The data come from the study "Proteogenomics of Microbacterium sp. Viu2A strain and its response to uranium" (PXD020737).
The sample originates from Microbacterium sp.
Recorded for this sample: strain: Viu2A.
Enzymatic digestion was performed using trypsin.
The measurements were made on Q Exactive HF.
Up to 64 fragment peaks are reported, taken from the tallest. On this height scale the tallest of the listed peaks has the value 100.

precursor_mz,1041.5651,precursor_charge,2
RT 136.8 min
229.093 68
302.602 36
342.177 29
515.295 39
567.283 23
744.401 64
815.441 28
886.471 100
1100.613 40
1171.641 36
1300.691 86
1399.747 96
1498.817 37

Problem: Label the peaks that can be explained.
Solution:
886.471	y10
1399.747	y15
1300.691	y14
229.093	b3
744.401	y8
1100.613	y12
515.295	y5
1498.817	y16
1171.641	y13
342.177	b4
815.441	y9
567.283	b6-NH3

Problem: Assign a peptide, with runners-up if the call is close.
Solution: NGGLLEVVEATIAAGATPATAR [99%]

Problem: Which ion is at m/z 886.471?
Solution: m/z 886.471 is due to y10, that is, the last 10 residues (AAGATPATAR), charge 1+.

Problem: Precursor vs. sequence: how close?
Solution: A theoretical m/z of 1041.5631 puts the error at +1.9 ppm.